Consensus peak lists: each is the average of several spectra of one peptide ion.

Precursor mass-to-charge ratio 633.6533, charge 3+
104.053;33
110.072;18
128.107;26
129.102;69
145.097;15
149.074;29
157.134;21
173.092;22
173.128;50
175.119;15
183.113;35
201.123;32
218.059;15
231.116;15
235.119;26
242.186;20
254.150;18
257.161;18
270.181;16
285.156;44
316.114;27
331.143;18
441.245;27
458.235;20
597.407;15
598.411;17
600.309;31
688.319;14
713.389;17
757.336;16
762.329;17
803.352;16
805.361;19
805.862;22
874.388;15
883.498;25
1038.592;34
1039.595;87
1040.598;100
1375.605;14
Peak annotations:
175.119: y1+
458.235: y4+
688.319: y6+
803.352: y7+
874.388: y8+
157.134: a2+
Proposed sequence: ALADAAQLASLADETPEGR (prob. 0.90)
Monoisotopic mass: 1897.9381 Da
Bond coverage: 5 of 18

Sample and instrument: The biological source of the sample is Escherichia coli. Fragmentation method: HCD.